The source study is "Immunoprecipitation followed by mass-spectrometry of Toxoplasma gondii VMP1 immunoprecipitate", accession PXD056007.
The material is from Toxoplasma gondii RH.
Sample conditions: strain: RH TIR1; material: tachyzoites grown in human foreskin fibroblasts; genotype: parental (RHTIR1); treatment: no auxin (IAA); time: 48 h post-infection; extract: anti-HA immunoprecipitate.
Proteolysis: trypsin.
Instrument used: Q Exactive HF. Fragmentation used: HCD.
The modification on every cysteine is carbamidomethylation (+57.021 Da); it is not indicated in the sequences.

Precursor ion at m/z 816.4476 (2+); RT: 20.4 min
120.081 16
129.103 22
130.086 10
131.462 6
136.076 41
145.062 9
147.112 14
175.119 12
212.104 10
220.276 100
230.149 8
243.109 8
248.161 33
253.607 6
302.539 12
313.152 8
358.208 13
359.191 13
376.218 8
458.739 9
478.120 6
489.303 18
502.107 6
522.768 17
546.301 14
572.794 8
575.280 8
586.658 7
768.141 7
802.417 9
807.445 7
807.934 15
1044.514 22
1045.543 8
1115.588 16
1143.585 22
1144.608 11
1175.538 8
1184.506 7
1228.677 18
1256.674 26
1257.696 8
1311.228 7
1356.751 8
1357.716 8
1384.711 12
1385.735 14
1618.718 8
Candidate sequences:
  RFLEQQNQVLQTK: secure, 99%
Elemental formula: C71H118N22O22
Monoisotopic mass: 1630.8791 Da
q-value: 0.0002
Fragment assignments:
120.08 immonium F
129.10 y1-H2O
130.09 y1-NH3
147.11 y1
230.15 y2-H2O
243.11 QN internal
248.16 y2
358.21 y3-H2O
359.19 y3-NH3
376.22 y3
458.74 b7²⁺
489.30 y4
522.77 b8²⁺
546.30 b4
802.42 b6
807.45 precursor-H2O²⁺
807.93 precursor-NH3²⁺
1044.51 b8
1115.59 a9
1143.59 b9
1228.68 a10
1256.67 b10
1384.71 b11